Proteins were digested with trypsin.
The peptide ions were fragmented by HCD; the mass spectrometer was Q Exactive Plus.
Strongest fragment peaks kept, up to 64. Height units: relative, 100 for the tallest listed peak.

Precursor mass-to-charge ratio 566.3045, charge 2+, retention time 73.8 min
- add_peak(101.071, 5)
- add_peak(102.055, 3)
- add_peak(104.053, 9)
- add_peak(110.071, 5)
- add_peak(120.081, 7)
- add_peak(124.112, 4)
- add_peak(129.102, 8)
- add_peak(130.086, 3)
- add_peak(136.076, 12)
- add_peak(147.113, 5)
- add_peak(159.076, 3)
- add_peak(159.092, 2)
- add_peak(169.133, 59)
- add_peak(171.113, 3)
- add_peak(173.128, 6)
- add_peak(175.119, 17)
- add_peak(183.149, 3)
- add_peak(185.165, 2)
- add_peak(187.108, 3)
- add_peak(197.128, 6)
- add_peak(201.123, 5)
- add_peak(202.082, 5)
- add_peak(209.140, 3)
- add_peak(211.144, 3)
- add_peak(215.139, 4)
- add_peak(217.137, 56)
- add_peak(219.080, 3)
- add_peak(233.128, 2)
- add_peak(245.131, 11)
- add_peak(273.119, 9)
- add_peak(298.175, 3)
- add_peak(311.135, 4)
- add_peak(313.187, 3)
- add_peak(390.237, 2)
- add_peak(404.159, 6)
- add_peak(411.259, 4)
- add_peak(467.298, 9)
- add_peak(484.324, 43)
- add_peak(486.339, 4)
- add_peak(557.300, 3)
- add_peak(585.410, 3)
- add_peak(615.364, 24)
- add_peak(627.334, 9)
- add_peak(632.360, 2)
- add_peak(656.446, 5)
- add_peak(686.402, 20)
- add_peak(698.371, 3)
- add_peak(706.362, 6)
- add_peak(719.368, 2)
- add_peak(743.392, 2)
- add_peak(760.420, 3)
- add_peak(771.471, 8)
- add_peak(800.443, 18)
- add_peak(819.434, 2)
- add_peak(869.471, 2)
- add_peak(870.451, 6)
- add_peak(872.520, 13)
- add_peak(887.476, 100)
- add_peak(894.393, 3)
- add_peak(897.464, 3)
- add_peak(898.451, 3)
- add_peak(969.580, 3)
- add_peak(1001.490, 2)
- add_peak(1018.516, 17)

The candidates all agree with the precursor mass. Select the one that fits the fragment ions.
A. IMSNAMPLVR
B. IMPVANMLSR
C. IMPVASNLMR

Best fit: A

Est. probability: 0.99
Fragment assignments: {"175.119": "y1", "484.324": "y4", "615.364": "y5", "686.402": "y6", "800.443": "y7", "887.476": "y8", "1018.516": "y9", "245.131": "b2", "467.298": "y4-17", "869.471": "y8-18", "870.451": "y8-17", "1001.490": "y9-17", "217.137": "a2", "557.300": "p-18^2+", "183.149": "PL-28 internal", "202.082": "SN internal", "211.144": "PL internal", "219.080": "MS internal", "273.119": "SNA internal", "404.159": "MSNA internal", "104.053": "imm(M)"}